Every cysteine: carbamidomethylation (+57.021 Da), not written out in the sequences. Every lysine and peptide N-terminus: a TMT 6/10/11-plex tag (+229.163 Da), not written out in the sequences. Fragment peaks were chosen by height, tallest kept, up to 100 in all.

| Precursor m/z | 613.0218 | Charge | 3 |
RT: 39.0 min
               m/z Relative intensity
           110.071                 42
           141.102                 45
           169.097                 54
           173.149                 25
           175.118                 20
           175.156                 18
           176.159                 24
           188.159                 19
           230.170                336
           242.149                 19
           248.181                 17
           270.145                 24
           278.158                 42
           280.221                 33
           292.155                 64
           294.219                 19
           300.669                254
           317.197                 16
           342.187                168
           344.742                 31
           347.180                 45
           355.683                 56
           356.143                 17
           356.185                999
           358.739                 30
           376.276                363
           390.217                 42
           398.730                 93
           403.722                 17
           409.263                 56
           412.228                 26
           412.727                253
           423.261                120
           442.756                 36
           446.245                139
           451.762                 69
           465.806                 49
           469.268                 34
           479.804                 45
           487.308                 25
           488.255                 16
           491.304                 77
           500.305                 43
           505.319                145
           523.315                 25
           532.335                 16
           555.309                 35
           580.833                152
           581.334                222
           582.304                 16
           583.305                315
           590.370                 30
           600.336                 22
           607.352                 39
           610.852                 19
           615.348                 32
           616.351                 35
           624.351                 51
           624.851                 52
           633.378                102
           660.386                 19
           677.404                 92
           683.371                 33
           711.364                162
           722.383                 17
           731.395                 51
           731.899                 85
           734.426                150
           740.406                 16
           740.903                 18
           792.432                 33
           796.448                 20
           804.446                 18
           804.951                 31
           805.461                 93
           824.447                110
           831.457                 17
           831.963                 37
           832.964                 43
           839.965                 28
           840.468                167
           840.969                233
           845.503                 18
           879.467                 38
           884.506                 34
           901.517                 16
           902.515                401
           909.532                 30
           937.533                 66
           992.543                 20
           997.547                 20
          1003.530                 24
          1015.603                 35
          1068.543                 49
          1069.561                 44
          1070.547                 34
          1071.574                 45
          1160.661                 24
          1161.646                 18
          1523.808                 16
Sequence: KEELSDSVDK
Assignment confidence: near certain
Monoisotopic mass: 1836.0449 Da
Matched intensity: 23%
Bonds covered: 9 of 9
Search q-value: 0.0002
Order taken from the database: none
Peak annotations:
| m/z | ion |
|---|---|
| 376.276 | y1 |
| 491.304 | y2 |
| 590.370 | y3 |
| 677.404 | y4 |
| 792.432 | y5 |
| 879.467 | y6 |
| 992.543 | y7 |
| 294.219 | b1++ |
| 358.739 | b2++ |
| 845.503 | b3 |
| 423.261 | b3++ |
| 479.804 | b4++ |
| 523.315 | b5++ |
| 1160.661 | b6 |
| 580.833 | b6++ |
| 624.351 | b7++ |
| 731.395 | b9++ |
| 615.348 | b7-H2O++ |
| 722.383 | b9-H2O++ |
| 607.352 | precursor-NH3+++ |
| 230.170 | intact tag |
| 624.851 | b7++ isotope |
| 731.899 | b9++ isotope |
Likely interfering peptide: TDHQLLPATQEK, charge 3, m/z 613.68; its peaks: b2 446.245, y2 505.319, b3 583.305, y3 633.378, b4 711.364, y4 734.426, y5 805.461, b5 824.447, y6 902.515, b6 937.533, y7 1015.603

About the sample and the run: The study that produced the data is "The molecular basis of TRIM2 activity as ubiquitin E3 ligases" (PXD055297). The study's record names Homo sapiens and Mus musculus. Cleavage enzyme: trypsin. Acquired with HCD fragmentation.